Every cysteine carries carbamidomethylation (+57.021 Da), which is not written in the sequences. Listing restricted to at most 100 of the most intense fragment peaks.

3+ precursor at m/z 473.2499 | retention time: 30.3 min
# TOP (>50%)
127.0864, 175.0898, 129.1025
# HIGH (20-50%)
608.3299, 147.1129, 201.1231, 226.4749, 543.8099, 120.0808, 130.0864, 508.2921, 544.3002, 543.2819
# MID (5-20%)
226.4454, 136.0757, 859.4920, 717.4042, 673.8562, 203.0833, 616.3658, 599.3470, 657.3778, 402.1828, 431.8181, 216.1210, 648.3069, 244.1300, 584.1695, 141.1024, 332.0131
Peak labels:
- y_1, 147.1129
- y_6, 616.3658
- y_8, 859.4920
- y_10^2+, 508.2921
- y_11^2+, 543.8099
- y_12^2+, 608.3299
- y_13^2+, 673.8562
- b_2, 203.0833
- y_1-18, 129.1025
- y_1-17, 130.0864
- y_6-17, 599.3470
- a_2, 175.0898
Match: AMEAGVDKLADAVK 99%
Cleavages seen: 7 of 13
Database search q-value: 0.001
Observed mass: 1416.728 Da

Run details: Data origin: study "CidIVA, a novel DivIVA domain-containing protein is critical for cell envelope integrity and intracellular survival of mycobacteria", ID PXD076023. Protein cleavage by trypsin. Run on orbitrap, fragmented with HCD.